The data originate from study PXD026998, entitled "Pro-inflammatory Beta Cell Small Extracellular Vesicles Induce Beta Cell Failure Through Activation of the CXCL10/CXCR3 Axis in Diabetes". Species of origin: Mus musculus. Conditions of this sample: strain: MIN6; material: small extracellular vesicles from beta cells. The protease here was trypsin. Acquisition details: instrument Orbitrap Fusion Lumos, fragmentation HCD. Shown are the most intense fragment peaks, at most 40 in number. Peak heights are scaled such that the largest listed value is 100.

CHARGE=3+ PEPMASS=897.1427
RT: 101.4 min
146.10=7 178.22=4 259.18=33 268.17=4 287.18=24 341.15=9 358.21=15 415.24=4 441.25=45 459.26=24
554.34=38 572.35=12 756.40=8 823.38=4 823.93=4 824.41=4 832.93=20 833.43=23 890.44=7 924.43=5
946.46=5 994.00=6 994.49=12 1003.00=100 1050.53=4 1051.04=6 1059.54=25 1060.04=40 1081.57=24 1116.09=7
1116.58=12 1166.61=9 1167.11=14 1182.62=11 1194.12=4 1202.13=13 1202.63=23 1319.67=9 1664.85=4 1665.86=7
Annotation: y6+ at 756.40, y9+ at 1081.57, y10+ at 1182.62, y11+ at 1319.67, y14+ at 1664.85, y14++ at 832.93, y15++ at 890.44, y17++ at 1003.00, y18++ at 1059.54, y19++ at 1116.09, y20++ at 1166.61, y21++ at 1202.13, b2+ at 287.18, b3+ at 358.21, b4+ at 459.26, b5+ at 572.35, y14-H2O++ at 823.93, y14-NH3++ at 824.41, y17-H2O++ at 994.00, y17-NH3++ at 994.49, y18-H2O++ at 1050.53, b4-H2O+ at 441.25, b5-H2O+ at 554.34, a2+ at 259.18, PQD internal at 341.15, y14++ isotope at 833.43, y18-H2O++ isotope at 1051.04, y18++ isotope at 1060.04, y20++ isotope at 1167.11, y21++ isotope at 1202.63, y14+ isotope at 1665.86
Sequence: [Delta:H(2)C(2)]-LFATLLPQDPTFHTPLDLYAYAR - high, 85%
Modifications: an acetaldehyde adduct on the N-terminus
Theoretical neutral mass: 2688.3952 Da
Explained intensity: 92%
Cleavages seen: 11 of 22
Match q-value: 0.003
Source protein: Galectin-3-binding protein (Lgals3bp, Q07797)
Residues: 246-268
Taxon: Mus musculus